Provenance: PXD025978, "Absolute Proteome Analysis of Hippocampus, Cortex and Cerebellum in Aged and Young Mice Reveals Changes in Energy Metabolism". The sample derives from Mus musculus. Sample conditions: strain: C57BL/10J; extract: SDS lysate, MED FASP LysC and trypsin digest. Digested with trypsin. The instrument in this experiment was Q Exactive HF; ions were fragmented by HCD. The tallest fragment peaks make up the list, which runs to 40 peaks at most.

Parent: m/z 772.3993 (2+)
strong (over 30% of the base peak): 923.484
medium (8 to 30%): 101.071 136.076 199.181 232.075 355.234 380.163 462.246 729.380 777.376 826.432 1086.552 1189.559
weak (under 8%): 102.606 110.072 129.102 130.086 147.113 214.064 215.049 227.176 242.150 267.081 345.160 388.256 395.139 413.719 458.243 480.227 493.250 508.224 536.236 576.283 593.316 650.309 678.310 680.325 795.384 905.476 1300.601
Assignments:
147.113,y1 +K
388.256,y4 +AAV
729.380,y7 +PED
826.432,y8 +P
413.719,y8++
923.484,y9 +P
462.246,y9++
1086.552,y10 +Y
1189.559,y11 +C
227.176,b2 +LL
355.234,b3 +Q
458.243,b4 +C
129.102,y1-H2O
130.086,y1-NH3
905.476,y9-H2O
1300.601,y12-NH3
650.309,y12-H2O++
199.181,a2
232.075,internal-QC
242.150,internal-LQ
267.081,internal-CY
345.160,internal-LQC
395.139,internal-QCY
508.224,internal-LQCY
536.236,internal-PPPED
101.071,imm Q
136.076,imm Y
Likeliest peptide: LLQCYPPPEDAAVK
Certainty: 0.99
Precursor mass error: +5.7 ppm
Matched intensity: 84%
Cleavages seen: 8 of 13
Source protein: AP-2 complex subunit alpha-1 (Ap2a1, P17426)
Position in protein: 264-277
Species: Mus musculus
Stretches of unproven order: P8-D10, A11-V13